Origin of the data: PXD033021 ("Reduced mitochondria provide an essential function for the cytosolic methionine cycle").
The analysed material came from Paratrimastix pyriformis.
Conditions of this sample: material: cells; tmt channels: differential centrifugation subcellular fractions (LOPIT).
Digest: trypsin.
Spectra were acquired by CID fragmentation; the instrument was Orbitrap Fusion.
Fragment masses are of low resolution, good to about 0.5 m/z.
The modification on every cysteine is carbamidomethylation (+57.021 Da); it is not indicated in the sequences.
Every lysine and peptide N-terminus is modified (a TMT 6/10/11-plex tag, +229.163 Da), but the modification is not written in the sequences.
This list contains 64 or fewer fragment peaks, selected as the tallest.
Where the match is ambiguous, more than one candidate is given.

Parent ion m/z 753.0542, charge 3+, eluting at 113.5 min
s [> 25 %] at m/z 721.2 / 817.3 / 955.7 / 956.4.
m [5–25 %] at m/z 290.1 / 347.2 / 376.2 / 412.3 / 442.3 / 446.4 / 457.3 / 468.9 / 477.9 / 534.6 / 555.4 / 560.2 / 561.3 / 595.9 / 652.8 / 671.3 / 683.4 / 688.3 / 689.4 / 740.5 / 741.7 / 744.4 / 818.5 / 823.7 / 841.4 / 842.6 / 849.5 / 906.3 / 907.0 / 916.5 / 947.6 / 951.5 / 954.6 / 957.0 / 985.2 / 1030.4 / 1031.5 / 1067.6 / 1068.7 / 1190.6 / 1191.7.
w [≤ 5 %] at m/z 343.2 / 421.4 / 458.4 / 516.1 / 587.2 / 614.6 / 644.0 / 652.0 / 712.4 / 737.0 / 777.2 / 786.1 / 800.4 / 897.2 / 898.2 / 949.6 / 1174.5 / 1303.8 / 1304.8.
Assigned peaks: 290.1 = y2; 347.2 = y3; 446.4 = y4; 457.3 = b2; 477.9 = b7 2+; 516.1 = y9 2+; 534.6 = b8 2+; 560.2 = y5; 561.3 = y5 isotope; 595.9 = y10 2+; 614.6 = b9 2+; 683.4 = b4; 688.3 = y6; 689.4 = y6 isotope; 721.2 = b11 2+; 740.5 = b5; 800.4 = y7-NH3; 817.3 = y7; 818.5 = y7 isotope; 841.4 = b6; 842.6 = b6 isotope; 849.5 = b13 2+; 916.5 = y8; 954.6 = b7; 956.4 = b15 2+; 1030.4 = y9; 1067.6 = b8; 1068.7 = b8 isotope; 1190.6 = y10; 1191.7 = y10 isotope; 1303.8 = y11; 1304.8 = y11 isotope
Peptide candidates:
1) NLPEGTIICNVEQNVGDR (0.99)
Chemical formula: C91[13C]4H158N27[15N]O33S | Theoretical neutral mass: 2256.1371 Da | Mass error: +1.6 ppm | Intensity explained: 66% | Backbone bonds with an ion: 14 of 17 | Peptide ends: one end was not made by the enzyme | Order not fixed by the main ion series: N1-L2, P3-E4, D17-R18